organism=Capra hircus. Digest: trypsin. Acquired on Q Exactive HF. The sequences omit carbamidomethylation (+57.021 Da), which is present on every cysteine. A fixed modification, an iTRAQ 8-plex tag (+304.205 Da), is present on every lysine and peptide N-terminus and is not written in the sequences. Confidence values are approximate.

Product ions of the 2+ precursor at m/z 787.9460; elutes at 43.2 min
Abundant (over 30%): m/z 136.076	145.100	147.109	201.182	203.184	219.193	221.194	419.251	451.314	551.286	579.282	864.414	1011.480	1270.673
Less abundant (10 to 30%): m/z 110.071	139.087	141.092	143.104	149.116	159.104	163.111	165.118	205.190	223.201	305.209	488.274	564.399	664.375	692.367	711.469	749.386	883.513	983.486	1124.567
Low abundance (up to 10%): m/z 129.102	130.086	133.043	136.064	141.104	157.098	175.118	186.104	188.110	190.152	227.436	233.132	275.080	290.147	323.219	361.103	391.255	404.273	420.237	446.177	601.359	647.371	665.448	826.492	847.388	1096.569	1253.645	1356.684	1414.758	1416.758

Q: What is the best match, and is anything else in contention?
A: NCIGDFLK - 99%

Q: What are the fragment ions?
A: 133.04 (immonium C(cam)); 305.21 (intact tag); 391.26 (a1); 419.25 (b1); 451.31 (y1); 551.29 (a2); 564.40 (y2); 579.28 (b2); 664.38 (a3); 692.37 (b3); 711.47 (y3); 749.39 (b4); 826.49 (y4); 847.39 (b5-NH3); 864.41 (b5); 883.51 (y5); 983.49 (a6); 1011.48 (b6); 1096.57 (a7); 1124.57 (b7)